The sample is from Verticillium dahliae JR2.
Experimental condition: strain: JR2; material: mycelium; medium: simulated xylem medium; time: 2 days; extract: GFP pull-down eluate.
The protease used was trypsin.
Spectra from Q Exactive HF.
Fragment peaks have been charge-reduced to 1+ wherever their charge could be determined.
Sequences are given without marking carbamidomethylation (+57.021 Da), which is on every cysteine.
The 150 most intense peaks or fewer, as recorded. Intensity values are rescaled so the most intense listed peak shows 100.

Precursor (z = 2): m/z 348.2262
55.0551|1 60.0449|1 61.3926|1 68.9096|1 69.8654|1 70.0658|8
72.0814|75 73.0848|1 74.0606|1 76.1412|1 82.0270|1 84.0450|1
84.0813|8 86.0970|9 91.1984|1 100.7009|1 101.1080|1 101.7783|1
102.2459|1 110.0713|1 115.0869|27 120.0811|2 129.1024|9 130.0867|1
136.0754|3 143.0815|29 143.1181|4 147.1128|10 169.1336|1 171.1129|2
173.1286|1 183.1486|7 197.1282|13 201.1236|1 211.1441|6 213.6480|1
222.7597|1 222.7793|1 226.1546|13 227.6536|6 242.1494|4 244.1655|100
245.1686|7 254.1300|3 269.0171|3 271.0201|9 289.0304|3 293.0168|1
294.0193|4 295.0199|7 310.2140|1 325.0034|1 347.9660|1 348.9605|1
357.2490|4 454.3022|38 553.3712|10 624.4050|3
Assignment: AAVPLPK, 99%
PTMs: none
Precursor error: +0.1 ppm
Backbone bonds with an ion: 6 of 6
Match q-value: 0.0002
Precursor neutral mass: 694.438 Da
Order not shown by the fragments: none
Peak assignments:
- 70.0658: imm(P)
- 72.0814: imm(V)
- 73.0848: imm(V) isotope
- 84.0813: imm(K-NH3)
- 86.0970: imm(L/I)
- 101.1080: imm(K)
- 115.0869: a2
- 129.1024: y1-H2O
- 130.0867: y1-NH3
- 143.0815: b2
- 143.1181: internal AV-CO
- 147.1128: y1
- 169.1336: internal VP-CO
- 171.1129: internal AV
- 183.1486: internal PL-CO
- 197.1282: internal VP
- 211.1441: internal PL
- 226.1546: y2-H2O
- 227.6536: y4++
- 242.1494: b3
- 244.1655: y2
- 245.1686: y2 isotope
- 310.2140: internal VPL
- 357.2490: y3
- 454.3022: y4
- 553.3712: y5
- 624.4050: y6